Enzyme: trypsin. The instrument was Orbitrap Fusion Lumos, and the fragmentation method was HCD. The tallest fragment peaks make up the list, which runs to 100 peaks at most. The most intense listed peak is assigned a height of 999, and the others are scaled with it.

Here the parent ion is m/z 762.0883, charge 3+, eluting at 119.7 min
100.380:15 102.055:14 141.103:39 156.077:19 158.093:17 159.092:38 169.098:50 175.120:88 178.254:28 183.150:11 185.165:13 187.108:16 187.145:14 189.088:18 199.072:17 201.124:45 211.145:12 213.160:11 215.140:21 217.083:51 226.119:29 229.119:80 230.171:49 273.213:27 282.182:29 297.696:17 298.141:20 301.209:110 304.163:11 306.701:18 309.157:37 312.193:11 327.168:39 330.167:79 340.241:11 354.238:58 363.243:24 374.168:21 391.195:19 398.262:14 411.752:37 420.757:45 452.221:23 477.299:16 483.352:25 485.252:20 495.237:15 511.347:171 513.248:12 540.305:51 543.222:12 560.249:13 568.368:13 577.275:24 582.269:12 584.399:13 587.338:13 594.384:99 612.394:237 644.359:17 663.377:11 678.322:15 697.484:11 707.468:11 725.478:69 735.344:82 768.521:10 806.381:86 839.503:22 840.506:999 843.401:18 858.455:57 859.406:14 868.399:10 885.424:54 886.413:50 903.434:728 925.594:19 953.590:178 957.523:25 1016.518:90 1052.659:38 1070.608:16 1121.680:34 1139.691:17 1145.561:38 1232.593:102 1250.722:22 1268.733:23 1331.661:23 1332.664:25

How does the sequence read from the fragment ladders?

The precursor, m/z 762.0883 with charge state 3+, has neutral mass 2283.243 Da.

Starting from water plus a proton (19.018), the y series reads from the C-terminus:
y1 175.120: +156.102 = R
y2 304.163: +129.043 = E
y3 391.195: +87.032 = S
y4 577.275: +186.080 = W
y5 678.322: +101.047 = T
y6 735.344: +57.022 = G
y7 806.381: +71.037 = A
y8 903.434: +97.053 = P
y9 1016.518: +113.084 = L/I
y10 1145.561: +129.043 = E
y11 1232.593: +87.032 = S
y12 1331.661: +99.068 = V
Final y -> MH+: 952.59 = an unread stretch

b ladder, read from the N-terminal end, beginning with a proton (1.007):
b1 301.209: +300.202 = A with the terminal +229.16
b2 398.262: +97.053 = P
b3 511.347: +113.085 = L/I
b4 612.394: +101.047 = T
b5 725.478: +113.084 = L/I
b6 840.506: +115.028 = D
b7 953.590: +113.084 = L/I
b8 1052.659: +99.069 = V
b9 1139.691: +87.032 = S
b10 1268.733: +129.042 = E

[TMT6plex]-APLTLDIVSEIPAGTWSER is the matched peptide, and its calculated mass is 2283.231 Da. The mass differences alone cannot distinguish L from I.

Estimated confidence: 99%
Labelled peaks:
175.120  y1 +R
304.163  y2 +E
391.195  y3 +S
577.275  y4 +W
678.322  y5 +T
735.344  y6 +G
806.381  y7 +A
903.434  y8 +P
452.221  y8++
1016.518  y9 +I
1145.561  y10 +E
1232.593  y11 +S
1331.661  y12 +V
301.209  b1 +[TMT6plex]-A
398.262  b2 +P
511.347  b3 +L
612.394  b4 +T
725.478  b5 +L
840.506  b6 +D
953.590  b7 +I
1052.659  b8 +V
1139.691  b9 +S
1268.733  b10 +E
158.093  y1-NH3
374.168  y3-NH3
560.249  y4-NH3
885.424  y8-H2O
886.413  y8-NH3
594.384  b4-H2O
707.468  b5-H2O
1121.680  b9-H2O
1250.722  b10-H2O
273.213  a1
483.352  a3
584.399  a4
697.484  a5
925.594  a7
141.103  internal PA-CO
169.098  internal PA
183.150  internal PL-CO
185.165  internal IV-CO
187.108  internal VS
187.145  internal LT-CO
189.088  internal SE-CO
199.072  internal SE-H2O
201.124  internal LD-CO
211.145  internal PL
213.160  internal IV
215.140  internal LT
217.083  internal SE
226.119  internal PAG
229.119  internal LD
282.182  internal IPA
312.193  internal PLT
327.168  internal PAGT
330.167  internal TLD
513.248  internal PAGTW
540.305  internal PLTLD
102.055  immonium E
159.092  immonium W
230.171  whole tag
1332.664  y12 isotope